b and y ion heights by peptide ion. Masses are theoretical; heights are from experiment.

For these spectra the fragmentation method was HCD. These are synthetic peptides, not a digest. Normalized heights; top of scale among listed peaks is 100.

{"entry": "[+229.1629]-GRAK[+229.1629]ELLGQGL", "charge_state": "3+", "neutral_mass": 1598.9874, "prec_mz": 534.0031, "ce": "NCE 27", "moz": [132.1019,189.1234,222.1500,500.8188,557.3608,613.9029,642.4136,706.4429,734.9537], "RelativeIntensity": [50,100,25,75,25,25,50,75,50], "assignment": ["y1","y2","b2++","b5++","b6++","b7++","b8++","b9++","b10++"]}

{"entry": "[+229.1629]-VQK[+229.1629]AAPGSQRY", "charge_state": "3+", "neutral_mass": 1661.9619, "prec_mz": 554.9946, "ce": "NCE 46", "moz": [182.0812,329.2386,338.1823,354.1772,407.7812,443.2997,457.2972,466.2408,478.8183,527.3447,553.2729,555.8554,599.3714,603.8433,610.2944,663.4007,667.8726,707.3471,778.3842,814.5551,849.4213,885.5922,956.6293,1334.7378], "RelativeIntensity": [13,68,12,3,72,98,52,10,100,5,6,34,13,5,12,12,10,59,20,4,24,6,6,6], "assignment": ["y1","b1","y2","y6++","b3++","b4++","b2","y3","b5++","b6++","y4","b7++","b8++","y9++","y5","b9++","y10++","y6","y7","b3","y8","b4","b5","y10"]}

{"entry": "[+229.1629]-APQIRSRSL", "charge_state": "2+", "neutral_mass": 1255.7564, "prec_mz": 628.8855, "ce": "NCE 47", "moz": [132.1019,219.1339,301.2073,375.2350,398.2601,462.2671,478.7854,519.8221,526.3187,563.3381,618.3682,639.4027,795.5038,882.5359,956.5636], "RelativeIntensity": [4,8,100,13,16,18,8,17,55,10,4,16,3,8,13], "assignment": ["y1","y2","b1","y3","b2","y4","y8++","b7++","b3","b8++","y5","b4","b5","b6","y8"]}

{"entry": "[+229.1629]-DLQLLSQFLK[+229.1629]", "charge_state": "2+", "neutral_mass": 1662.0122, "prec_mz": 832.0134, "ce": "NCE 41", "moz": [345.1971,376.2757,458.2812,489.3598,586.3398,636.4282,699.4238,764.4868,812.5079,851.5188,899.5400,964.6029,1027.5985,1077.6869,1174.6670,1205.7455,1287.7510,1318.8296], "RelativeIntensity": [89,55,42,26,100,20,49,8,23,20,11,11,8,5,4,2,1,2], "assignment": ["b1","y1","b2","y2","b3","y3","b4","y4","b5","y5","b6","y6","b7","y7","b8","y8","b9","y9"]}

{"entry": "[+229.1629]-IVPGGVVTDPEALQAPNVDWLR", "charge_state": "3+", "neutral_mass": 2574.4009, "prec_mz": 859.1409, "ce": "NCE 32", "moz": [175.1190,288.2030,343.2543,442.3227,450.2403,474.2823,589.3093,653.4184,752.4868,754.8964,802.4206,851.5552,899.4734,952.6029,970.5105,1067.6299,1098.5691,1211.6531,1282.6902,1293.7252,1364.7623,1508.7856], "RelativeIntensity": [17,6,22,39,5,21,10,21,66,12,10,28,100,18,59,95,43,24,11,6,7,18], "assignment": ["y1","y2","b1","b2","y7++","y3","y4","b5","b6","y13++","y6","b7","y7","b8","y8","b9","y9","y10","y11","b11","b12","y13"]}

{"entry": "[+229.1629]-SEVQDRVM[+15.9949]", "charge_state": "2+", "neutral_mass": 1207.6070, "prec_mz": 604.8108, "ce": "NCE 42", "moz": [166.0532,265.1216,317.2022,421.2228,446.2448,472.7536,522.2878,545.3132,673.3718,788.3987,944.4999], "RelativeIntensity": [23,7,16,8,62,100,10,68,35,70,4], "assignment": ["y1","y2","b1","y3","b2","b6++","b7++","b3","b4","b5","b6"]}

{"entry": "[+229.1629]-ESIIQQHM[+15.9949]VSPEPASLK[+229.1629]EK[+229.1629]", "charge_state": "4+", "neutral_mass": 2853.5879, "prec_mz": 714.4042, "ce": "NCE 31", "moz": [359.2128,376.2757,488.3338,505.3183,531.8498,533.2982,559.3289,597.3427,606.8159,615.8947,643.0289,656.3500,672.4130,699.8661,728.9424,772.4584,800.4716,812.9138,821.9926,862.5762,895.5103,928.5301,964.0398,1065.5890,1230.7822], "RelativeIntensity": [4,16,2,4,4,37,12,8,59,41,24,33,16,29,100,80,22,6,61,4,35,39,6,4,4], "assignment": ["b1","y1","y4++","y2","y5++","b7++","b3","y12+++","b8++","y7++","y13+++","b9++","b4","b10++","y9++","y10++","b5","b12++","y11++","y3","y12++","b6","y13++","b7","y7"]}

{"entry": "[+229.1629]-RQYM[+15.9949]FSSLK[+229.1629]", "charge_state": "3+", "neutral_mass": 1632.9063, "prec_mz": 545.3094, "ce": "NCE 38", "moz": [193.6393,245.1835,257.6686,339.2003,376.2757,386.2713,412.7180,486.2522,489.3598,529.7682,573.2842,576.3918,663.4238,677.3932,810.4922,1258.6451], "RelativeIntensity": [10,3,13,14,100,11,14,4,51,7,9,85,75,6,32,4], "assignment": ["b1++","y2++","b2++","b3++","y1","b1","b4++","b5++","y2","b6++","b7++","y3","y4","b3","y5","b8"]}

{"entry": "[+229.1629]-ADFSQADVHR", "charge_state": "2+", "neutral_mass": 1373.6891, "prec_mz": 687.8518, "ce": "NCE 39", "moz": [175.1190,301.2073,312.1779,411.2463,416.2343,526.2732,563.3027,597.3104,600.7960,650.3347,778.3933,812.4009,849.4304,959.4694,964.4573,1063.5258,1074.4963,1200.5847], "RelativeIntensity": [91,17,16,79,58,4,15,4,5,13,17,10,8,42,100,17,13,10], "assignment": ["y1","b1","y2","y3","b2","y4","b3","y5","b9++","b4","b5","y7","b6","y8","b7","b8","y9","b9"]}

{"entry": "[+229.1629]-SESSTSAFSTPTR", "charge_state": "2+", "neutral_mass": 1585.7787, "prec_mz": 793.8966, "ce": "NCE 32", "moz": [175.1190,276.1666,317.2022,373.2194,446.2448,474.2671,533.2769,561.2991,620.3089,708.3675,721.3566,779.4046,808.3886,866.4366,879.4257,967.4843,1026.4941,1054.5164,1113.5261,1141.5483,1214.5739,1270.5909,1412.6743], "RelativeIntensity": [80,3,61,59,100,20,39,24,27,24,31,61,34,29,76,24,53,29,41,69,53,36,25], "assignment": ["y1","y2","b1","y3","b2","y4","b3","y5","b4","y6","b5","y7","b6","y8","b7","y9","b8","y10","b9","y11","b10","y12","b12"]}

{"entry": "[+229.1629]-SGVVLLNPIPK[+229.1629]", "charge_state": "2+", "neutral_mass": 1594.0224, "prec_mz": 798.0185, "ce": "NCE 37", "moz": [317.2022,374.2237,376.2757,473.3285,572.3605,586.4125,683.4653,685.4446,797.5082,798.5287,910.5923,912.5716,1009.6243,1023.6764,1122.7084], "RelativeIntensity": [6,8,6,100,42,3,19,44,11,40,3,38,4,3,7], "assignment": ["b1","b2","y1","y2","b4","y3","y4","b5","y5","b6","y6","b7","b8","y7","b9"]}

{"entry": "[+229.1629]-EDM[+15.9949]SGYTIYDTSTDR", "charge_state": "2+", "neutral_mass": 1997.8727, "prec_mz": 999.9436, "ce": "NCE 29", "moz": [175.1190,359.2128,474.2397,478.2256,579.2733,621.2751,694.3002,708.3072,765.3286,857.3635,970.4476,1029.4397,1071.4952,1142.5237,1291.5801,1305.5870,1378.6121,1420.6140,1525.6475,1640.6744,1824.7683], "RelativeIntensity": [61,22,56,2,100,9,7,3,3,10,9,9,4,11,8,3,9,36,18,8,10], "assignment": ["y1","b1","b2","y4","y5","b3","y6","b4","b5","y7","y8","b7","y9","b8","y11","b9","y12","b10","y13","y14","b14"]}